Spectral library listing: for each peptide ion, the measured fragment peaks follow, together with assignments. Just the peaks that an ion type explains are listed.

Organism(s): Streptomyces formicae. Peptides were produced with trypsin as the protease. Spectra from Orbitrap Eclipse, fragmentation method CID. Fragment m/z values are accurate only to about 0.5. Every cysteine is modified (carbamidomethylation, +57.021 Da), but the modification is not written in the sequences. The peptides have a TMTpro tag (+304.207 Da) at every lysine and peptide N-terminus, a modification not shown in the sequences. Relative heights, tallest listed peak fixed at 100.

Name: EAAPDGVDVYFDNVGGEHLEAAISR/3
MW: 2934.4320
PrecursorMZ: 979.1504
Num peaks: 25
505.4 26 b(2)
576.3 81 b(3)
577.3 31 b(3) M+1
646.4 30 y(6)
788.4 56 b(5)
808.1 22 y(15)(2+)
845.5 21 b(6)
889.8 22 y(16)(2+) or b(14)-H2O(2+)
896.5 22 y(8)
899.4 49 b(14)(2+)
939.4 24 y(17)(2+)
944.6 53 b(7)
945.5 39 b(7) M+1
1059.5 59 b(8)
1060.6 46 b(8) M+1
1074.9 20 y(20)(2+)
1082.5 24 y(10)
1139.6 100 y(11)
1158.6 47 b(9)
1238.7 18 y(12)
1281.5 25 b(22)(2+)
1321.6 28 b(10)
1467.7 24 y(14)
1468.6 46 b(11)
1469.8 40 b(11) M+1
Confidence in the match: confident

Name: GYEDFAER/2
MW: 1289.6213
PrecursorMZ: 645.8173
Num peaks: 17
287.1 2 y(2)-NH3
362.2 2 b(1)
375.2 1 y(3)
522.3 100 y(4)
523.2 7 y(4) M+1
525.3 4 b(2)
636.8 7 p-H2O(2+)
637.3 14 y(5)
654.3 7 b(3)
769.4 97 b(4)
770.3 9 b(4) M+1
916.4 10 b(5)
929.4 3 y(7)
987.5 12 b(6)
988.4 1 b(6) M+1
1116.5 29 b(7)
1117.5 6 b(7) M+1
Confidence in the match: confident

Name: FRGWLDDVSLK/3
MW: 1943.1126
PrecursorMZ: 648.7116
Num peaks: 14
451.3 56 y(1)
540.3 54 b(6)(2+)
564.3 10 y(2)
597.8 100 b(7)(2+)
608.4 4 b(2)
637.4 7 a(3)
690.8 13 b(9)(2+)
747.3 11 b(10)(2+) or y(10)(2+)
750.5 43 y(4)
751.4 8 y(4) M+1
834.5 4 b(4)-NH3
865.5 27 y(5)
866.5 6 y(5) M+1
1194.6 4 b(7)
Confidence in the match: confident

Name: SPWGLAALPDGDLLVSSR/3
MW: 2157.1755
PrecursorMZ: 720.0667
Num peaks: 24
349.2 7 y(3)
423.2 12 b(5)(2+)
448.3 4 y(4)
458.8 49 b(6)(2+)
494.3 100 b(7)(2+)
529.8 25 y(10)(2+)
550.8 57 b(8)(2+)
561.3 3 y(5)
586.3 5 y(11)(2+)
732.4 5 b(4)
856.0 6 b(14)(2+)
905.5 12 b(15)(2+)
961.5 1 y(9)
987.6 10 b(7)
988.6 3 b(7) M+1
1040.5 2 y(10)-H2O
1058.5 95 y(10)
1059.5 35 y(10) M+1
1100.6 17 b(8)
1101.6 6 b(8) M+1
1171.6 5 y(11)
1172.6 1 y(11) M+1
1242.6 3 y(12)
1243.7 1 y(12) M+1
Confidence in the match: confident

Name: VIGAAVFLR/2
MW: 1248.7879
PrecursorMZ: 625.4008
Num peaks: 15
303.2 9 y(5)(2+)
376.3 19 a(1)
404.3 61 b(1)
418.3 13 y(3)-NH3
517.3 33 b(2)
574.4 7 b(3)
616.4 39 p-H2O(2+)
645.4 9 b(4)
716.4 34 b(5)
733.5 36 y(7)
815.5 42 b(6)
846.5 100 y(8)
945.6 9 b(7)-NH3
962.6 32 b(7)
1075.6 30 b(8)
Confidence in the match: confident